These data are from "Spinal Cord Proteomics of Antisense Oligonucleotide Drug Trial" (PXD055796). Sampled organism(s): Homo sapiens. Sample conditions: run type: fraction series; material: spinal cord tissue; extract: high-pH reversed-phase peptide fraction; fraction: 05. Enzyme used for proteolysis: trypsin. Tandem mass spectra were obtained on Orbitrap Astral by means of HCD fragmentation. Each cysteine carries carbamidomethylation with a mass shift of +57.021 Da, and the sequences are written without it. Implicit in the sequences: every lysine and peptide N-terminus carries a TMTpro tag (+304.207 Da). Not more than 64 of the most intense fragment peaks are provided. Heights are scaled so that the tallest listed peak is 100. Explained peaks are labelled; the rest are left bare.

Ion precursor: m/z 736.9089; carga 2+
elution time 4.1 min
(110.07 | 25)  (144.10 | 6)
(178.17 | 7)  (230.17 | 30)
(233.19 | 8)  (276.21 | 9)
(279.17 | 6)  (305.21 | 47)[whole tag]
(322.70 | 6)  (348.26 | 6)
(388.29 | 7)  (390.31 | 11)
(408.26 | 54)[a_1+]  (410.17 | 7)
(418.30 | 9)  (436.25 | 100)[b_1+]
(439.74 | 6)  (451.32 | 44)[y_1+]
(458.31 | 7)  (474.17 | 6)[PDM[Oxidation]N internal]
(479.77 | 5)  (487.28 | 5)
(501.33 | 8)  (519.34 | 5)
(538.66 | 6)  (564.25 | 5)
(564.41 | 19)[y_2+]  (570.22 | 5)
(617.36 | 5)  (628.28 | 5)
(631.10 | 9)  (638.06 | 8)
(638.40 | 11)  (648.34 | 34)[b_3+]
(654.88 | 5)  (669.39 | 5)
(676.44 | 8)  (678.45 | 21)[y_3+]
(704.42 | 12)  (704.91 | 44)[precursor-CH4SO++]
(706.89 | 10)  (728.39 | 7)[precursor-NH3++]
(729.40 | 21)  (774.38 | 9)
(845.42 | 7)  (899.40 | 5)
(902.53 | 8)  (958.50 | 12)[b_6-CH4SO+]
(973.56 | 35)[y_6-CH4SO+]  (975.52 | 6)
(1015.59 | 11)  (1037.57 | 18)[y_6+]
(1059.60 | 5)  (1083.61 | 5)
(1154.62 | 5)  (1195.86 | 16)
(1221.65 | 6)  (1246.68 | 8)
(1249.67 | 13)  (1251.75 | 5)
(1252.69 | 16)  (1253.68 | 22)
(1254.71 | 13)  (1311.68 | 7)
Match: MPDM[Oxidation]NIK 95%
Modified residues: oxidation on M4 | Share of listed intensity explained: 49% | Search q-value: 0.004 | Precursor neutral mass: 1471.803 Da